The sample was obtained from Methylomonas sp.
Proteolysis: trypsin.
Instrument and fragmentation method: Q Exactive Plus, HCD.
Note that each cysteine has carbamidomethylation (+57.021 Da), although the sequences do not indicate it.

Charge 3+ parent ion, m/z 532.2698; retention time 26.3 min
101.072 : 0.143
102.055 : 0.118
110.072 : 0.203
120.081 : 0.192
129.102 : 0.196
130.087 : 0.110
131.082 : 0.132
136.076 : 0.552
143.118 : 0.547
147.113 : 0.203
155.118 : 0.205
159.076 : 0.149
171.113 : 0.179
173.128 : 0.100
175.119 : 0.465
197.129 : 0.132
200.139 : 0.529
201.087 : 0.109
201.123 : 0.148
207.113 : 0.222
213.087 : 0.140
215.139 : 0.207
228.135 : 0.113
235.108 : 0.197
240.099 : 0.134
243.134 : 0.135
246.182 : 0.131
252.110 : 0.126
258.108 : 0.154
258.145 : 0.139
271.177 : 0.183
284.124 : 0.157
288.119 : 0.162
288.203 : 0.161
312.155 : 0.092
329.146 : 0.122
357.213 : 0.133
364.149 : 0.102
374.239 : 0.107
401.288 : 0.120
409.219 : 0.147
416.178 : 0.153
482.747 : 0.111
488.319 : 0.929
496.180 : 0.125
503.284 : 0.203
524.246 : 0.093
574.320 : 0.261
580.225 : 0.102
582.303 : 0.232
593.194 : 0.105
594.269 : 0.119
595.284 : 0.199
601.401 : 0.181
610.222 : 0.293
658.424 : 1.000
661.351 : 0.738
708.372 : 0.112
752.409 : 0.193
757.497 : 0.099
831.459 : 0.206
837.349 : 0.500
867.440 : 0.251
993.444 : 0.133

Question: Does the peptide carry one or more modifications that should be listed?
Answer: No modification to report.

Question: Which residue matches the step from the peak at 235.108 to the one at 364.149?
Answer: The spacing comes out at 129.041. That corresponds to glutamate (E), residue mass 129.043.

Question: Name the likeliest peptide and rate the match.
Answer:
#1 YAESELAGLSAEQVK - secure, 99%

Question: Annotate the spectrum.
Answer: immonium Q = 101.072, immonium E = 102.055, y1-H2O = 129.102, y1-NH3 = 130.087, immonium Y = 136.076, y1 = 147.113, a2 = 207.113, b2 = 235.108, y2 = 246.182, int GLS = 258.145, int AES = 288.119, int AEQ = 329.146, y3-NH3 = 357.213, b3 = 364.149, y3 = 374.239, int SAEQ = 416.178, y4 = 503.284, y5 = 574.320, b5 = 580.225, y6 = 661.351, y8 = 831.459

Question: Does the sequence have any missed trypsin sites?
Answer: No site was missed.